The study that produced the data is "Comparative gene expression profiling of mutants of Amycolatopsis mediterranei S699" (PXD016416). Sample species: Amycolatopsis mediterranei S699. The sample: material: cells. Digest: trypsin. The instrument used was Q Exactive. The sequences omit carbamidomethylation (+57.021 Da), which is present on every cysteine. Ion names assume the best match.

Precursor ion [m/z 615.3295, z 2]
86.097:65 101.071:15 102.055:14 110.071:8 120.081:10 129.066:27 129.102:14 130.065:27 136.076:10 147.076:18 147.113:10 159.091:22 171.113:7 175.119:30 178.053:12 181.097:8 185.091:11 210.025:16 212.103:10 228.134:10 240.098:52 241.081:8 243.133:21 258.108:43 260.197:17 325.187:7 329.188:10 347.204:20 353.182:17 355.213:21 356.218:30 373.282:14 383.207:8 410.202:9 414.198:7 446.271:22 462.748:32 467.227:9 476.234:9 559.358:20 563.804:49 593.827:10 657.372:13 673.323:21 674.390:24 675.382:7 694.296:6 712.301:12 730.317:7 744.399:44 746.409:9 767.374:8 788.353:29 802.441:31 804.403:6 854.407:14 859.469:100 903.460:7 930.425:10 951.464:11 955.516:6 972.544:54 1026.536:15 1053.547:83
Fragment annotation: 859.469 -> y9, 86.097 -> immonium L/I, 972.544 -> y10, 240.098 -> b2-H2O, 258.108 -> b2, 802.441 -> y8, 175.119 -> y1, 129.066 -> GA internal, 674.390 -> y6, 446.271 -> y4, 347.204 -> y3, 559.358 -> y5, 353.182 -> b3-H2O, 101.071 -> immonium Q, 102.055 -> a1, 329.188 -> y3-H2O, 228.134 -> LGG internal, 410.202 -> b4-H2O, 467.227 -> b5-H2O, 241.081 -> b2-NH3, 171.113 -> LG internal, 955.516 -> y10-NH3
What it could be:
- EQLGGADIVTAR	0.99
Modifications: none
Mass error: +2.7 ppm
Explained intensity: 46%
Backbone bonds with an ion: 8 of 11
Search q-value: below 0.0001
Species: Amycolatopsis mediterranei
Likely co-fragmented peptide: EGSFHTAWAADGRPESGA/3 at m/z 615.94, with 147.076 -> y2, 673.323 -> y7, 730.317 -> b7, 788.353 -> y8, 930.425 -> y10